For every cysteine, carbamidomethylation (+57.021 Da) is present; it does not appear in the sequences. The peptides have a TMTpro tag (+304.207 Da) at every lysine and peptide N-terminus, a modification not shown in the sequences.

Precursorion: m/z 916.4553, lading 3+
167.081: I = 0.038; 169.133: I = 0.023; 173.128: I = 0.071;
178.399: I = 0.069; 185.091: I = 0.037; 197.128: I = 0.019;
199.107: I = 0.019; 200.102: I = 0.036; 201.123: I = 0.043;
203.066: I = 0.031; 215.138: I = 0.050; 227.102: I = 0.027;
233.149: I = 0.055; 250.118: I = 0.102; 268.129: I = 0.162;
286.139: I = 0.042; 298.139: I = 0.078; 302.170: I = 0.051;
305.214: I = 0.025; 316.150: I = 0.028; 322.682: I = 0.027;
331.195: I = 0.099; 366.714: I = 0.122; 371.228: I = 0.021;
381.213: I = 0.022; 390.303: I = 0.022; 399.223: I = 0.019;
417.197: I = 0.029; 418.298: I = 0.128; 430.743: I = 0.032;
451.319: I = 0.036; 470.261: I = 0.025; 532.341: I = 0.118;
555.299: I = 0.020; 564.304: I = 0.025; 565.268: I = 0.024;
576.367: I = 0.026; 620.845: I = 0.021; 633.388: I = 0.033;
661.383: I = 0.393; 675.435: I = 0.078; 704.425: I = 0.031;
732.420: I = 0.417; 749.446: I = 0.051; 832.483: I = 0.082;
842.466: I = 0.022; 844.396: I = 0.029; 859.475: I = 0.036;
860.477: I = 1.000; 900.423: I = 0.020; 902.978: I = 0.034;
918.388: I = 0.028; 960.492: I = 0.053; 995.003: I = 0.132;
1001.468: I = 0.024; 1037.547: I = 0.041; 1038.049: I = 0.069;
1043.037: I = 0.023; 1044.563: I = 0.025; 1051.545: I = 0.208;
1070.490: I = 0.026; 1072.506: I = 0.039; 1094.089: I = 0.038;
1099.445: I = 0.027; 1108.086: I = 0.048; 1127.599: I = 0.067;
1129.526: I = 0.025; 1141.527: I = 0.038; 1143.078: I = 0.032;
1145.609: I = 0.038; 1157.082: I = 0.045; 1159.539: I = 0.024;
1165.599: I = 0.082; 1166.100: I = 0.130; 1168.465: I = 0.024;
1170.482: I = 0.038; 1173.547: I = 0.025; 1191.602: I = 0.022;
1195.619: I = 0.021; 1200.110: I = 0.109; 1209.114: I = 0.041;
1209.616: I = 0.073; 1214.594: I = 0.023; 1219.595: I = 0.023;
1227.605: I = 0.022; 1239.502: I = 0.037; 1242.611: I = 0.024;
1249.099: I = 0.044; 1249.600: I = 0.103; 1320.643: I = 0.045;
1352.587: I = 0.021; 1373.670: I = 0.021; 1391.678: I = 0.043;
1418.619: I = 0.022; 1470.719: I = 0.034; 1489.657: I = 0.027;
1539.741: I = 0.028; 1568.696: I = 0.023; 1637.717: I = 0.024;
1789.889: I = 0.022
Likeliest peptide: LNEAQPSTIATSMRDS[Phospho]LIDSLT (75%); or LNEAQPSTIATSMRDLS[Phospho]IDSLT (15%); or LNEAQPSTIATSMRDSLIDS[Phospho]LT (10%)
Protein: Eukaryotic translation initiation factor 6 (EIF6, P56537); Taxon: Homo sapiens; Measured neutral mass: 2746.344 Da
Identified fragments, taking the likeliest candidate: b5 at 860.477, b4 at 732.420, b3 at 661.383, b17-H3PO4++ at 1051.545, internal PST-H2O at 268.129, b16-H3PO4++ at 995.003, b19-H3PO4++ isotope at 1166.100, b1 at 418.298, b2 at 532.341, b20-NH3++ at 1249.600, a5 at 832.483, b19-H3PO4++ at 1165.599, internal IDS-H2O at 298.139, b20-H3PO4++ isotope at 1209.616, internal SL-CO at 173.128, b8-H2O at 1127.599, y2 at 233.149, b15++ at 960.492, y3-H2O at 302.170, y2-H2O at 215.138, b18-H3PO4++ at 1108.086, y12-H3PO4 at 1320.643, b18++ at 1157.082, b20-H2O++ at 1249.099, y13-H3PO4 at 1391.678, internal SL at 201.123, internal PST at 286.139, b20-H3PO4++ at 1209.114, internal PS-H2O at 167.081, b8 at 1145.609, internal PS at 185.091, internal AQ at 200.102, b14++ at 902.978, a3 at 633.388, internal DS at 203.066, a4 at 704.425, y4-H2O at 417.197, internal IDS at 316.150, y13 at 1489.657, internal PSTIA at 470.261, tag ion at 305.214, b7 at 1044.563, y11-H3PO4 at 1219.595, b19++ at 1214.594, b5-H2O at 842.466, y12 at 1418.619, y17-H3PO4 at 1789.889, a1 at 390.303, internal PSTI at 399.223

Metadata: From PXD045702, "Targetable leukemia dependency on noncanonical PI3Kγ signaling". This one is from Homo sapiens. Urea lysis, reduction/alkylation, LysC/trypsin digestion, TMTpro-18plex labelling, Fe-NTA phosphopeptide enrichment (mini-phos), StageTip desalting; nanoLC on Accucore C18 column, Orbitrap Fusion Lumos with FAIMSpro, high-resolution MS2. Recorded for this sample: extract: phosphopeptide enrichment (Fe-NTA). Digestion was done with trypsin. Acquisition details: instrument Orbitrap Fusion Lumos, fragmentation HCD.